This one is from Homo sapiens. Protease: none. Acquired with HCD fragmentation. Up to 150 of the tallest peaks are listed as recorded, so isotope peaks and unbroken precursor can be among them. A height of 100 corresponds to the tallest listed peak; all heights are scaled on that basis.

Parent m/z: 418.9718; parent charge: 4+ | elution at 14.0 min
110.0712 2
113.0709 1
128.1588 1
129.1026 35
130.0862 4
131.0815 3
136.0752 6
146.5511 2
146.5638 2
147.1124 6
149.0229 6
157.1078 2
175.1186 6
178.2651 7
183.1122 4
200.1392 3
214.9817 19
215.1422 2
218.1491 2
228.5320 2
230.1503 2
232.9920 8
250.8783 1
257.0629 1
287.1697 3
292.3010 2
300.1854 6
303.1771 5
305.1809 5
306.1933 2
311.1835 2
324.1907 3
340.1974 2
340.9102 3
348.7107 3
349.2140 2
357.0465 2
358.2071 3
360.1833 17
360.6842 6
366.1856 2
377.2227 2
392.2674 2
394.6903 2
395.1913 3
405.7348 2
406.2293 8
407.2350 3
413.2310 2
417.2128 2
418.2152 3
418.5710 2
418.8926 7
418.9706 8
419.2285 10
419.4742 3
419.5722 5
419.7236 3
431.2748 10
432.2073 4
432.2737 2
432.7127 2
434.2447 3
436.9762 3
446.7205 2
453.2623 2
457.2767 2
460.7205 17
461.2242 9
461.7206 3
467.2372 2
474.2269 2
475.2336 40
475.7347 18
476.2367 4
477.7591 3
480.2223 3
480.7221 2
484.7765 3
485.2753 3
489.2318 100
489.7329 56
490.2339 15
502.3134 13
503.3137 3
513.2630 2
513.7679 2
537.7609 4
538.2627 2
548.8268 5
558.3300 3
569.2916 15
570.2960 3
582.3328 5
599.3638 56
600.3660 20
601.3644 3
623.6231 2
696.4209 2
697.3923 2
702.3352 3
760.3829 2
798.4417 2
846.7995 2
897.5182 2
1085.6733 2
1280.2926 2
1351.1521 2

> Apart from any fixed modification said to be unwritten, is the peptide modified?
No, none.

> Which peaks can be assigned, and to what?
489.2318: b10^2+; 489.7329: b10^2+ iso1; 599.3638: y5; 600.3660: y5 iso1; 360.1833: b6^2+; 460.7205: b9^2+; 490.2339: b10^2+ iso2; 502.3134: y4; 431.2748: y3; 461.2242: b9^2+ iso1; 418.9706: precursor^4+; 175.1186: y1; 360.6842: b6^2+ iso1; 300.1854: y5^2+; 582.3328: y5-NH3; 303.1771: y2; 432.2073: b8^2+; 537.7609: b11^2+; 503.3137: y4 iso1; 485.2753: y4-NH3; 434.2447: y9^2+; 200.1392: AK internal; 702.3352: b6-NH3; 348.7107: y6^2+; 601.3644: y5 iso2; 395.1913: b7-NH3^2+; 480.2223: b10-H2O^2+; 477.7591: y10^2+; 696.4209: y6; 538.2627: b11^2+ iso1; 480.7221: b10-H2O^2+ iso1; 405.7348: y8^2+; 432.7127: b8^2+ iso1; 157.1078: b2^2+; 377.2227: y7^2+; 340.1974: y6-NH3^2+; 394.6903: b7-H2O^2+; 349.2140: y6^2+ iso1

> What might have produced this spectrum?
RRGFSDSGGGPPAKQR
Confidence: 99%
Likely interfering peptide: GTKAVTKYTSAK, charge 3, m/z 418.91; its peaks: 147.1124: y1; 218.1491: y2; 287.1697: b3; 305.1809: y3; 358.2071: b4; 406.2293: y4; 457.2767: b5; 558.3300: b6; 569.2916: y5; 697.3923: y6; 798.4417: y7